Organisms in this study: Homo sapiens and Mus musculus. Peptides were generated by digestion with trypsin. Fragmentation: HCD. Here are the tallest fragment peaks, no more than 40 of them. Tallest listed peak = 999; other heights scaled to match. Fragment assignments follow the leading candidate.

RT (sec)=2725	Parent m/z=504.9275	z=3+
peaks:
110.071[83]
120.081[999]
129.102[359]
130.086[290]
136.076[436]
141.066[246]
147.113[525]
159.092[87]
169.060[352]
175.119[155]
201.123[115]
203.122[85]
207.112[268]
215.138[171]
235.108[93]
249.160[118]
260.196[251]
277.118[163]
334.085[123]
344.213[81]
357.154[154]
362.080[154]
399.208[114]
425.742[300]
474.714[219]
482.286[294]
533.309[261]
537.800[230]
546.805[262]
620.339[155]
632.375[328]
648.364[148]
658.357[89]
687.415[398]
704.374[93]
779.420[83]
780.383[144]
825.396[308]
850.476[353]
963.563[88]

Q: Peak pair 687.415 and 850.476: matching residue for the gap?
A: The peaks are 163.061 apart, matching tyrosine (Y) with residue mass 163.063.

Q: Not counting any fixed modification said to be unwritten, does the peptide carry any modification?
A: Negative.

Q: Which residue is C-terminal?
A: Lysine (K)

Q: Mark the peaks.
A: 147.113: y1, 260.196: y2, 687.415: y6, 344.213: y6++, 850.476: y7, 425.742: y7++, 963.563: y8, 482.286: y8++, 546.805: y9++, 620.339: y10++, 129.102: y1-H2O, 130.086: y1-NH3, 537.800: y9-H2O++, 169.060: b2-H2O, 207.112: internal-SF-CO, 235.108: internal-SF, 277.118: internal-FE, 120.081: imm. F, 136.076: imm. Y

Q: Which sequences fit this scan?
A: EGSFELYGDRVLK
Posterior probability: 99%

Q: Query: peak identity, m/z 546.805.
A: The peak at m/z 546.805 belongs to y9++, i.e. the last 9 residues (ELYGDRVLK), charge 2+.

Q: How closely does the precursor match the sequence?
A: A theoretical m/z of 504.9279 puts the error at -0.9 ppm.

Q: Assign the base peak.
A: m/z 120.081, ion imm. F, the immonium ion of phenylalanine.

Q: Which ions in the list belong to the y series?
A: y1, y2, y6, y7, y8, y9 and y10.